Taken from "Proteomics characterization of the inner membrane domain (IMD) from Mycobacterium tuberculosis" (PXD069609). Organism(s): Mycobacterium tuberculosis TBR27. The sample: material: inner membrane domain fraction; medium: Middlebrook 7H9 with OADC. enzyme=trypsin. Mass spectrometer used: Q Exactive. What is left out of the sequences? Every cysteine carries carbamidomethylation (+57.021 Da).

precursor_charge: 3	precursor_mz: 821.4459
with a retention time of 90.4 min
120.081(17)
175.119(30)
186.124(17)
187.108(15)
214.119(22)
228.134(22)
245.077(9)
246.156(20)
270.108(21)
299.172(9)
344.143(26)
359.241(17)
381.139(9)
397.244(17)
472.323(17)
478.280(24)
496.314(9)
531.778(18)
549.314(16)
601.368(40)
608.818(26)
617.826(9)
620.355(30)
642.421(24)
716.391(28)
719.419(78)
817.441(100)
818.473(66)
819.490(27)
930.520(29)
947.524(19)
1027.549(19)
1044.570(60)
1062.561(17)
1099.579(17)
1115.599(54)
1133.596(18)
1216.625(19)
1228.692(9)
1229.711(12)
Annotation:
175.119,y1
246.156,y2
359.241,y3
472.323,y4
601.368,y5
716.391,y6
817.441,y7
930.520,y8
1044.570,y9
1115.599,y10
1228.692,y11
478.280,b5
549.314,b6
620.355,b7
719.419,b8
947.524,b10
1062.561,b11
531.778,b11++
1133.596,b12
617.826,b13++
1027.549,y9-NH3
1216.625,b13-H2O
608.818,b13-H2O++
214.119,int AAA
228.134,int NI
245.077,int ED
299.172,int LAN
344.143,int VED
1229.711,y11 13C
Interpretation: GVLHAAAVVEDATLANITDELLAR
Estimated probability: 0.99
Not ruled out: -
Chemical formula: C107H180N30O36
Error: -0.7 ppm
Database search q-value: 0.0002
Protein: Phthioceranic/hydroxyphthioceranic acid synthase (pks2, P9WQE9)
Precursor neutral mass: 2461.316 Da
Stretches of unproven order: G1-A5, V9-E10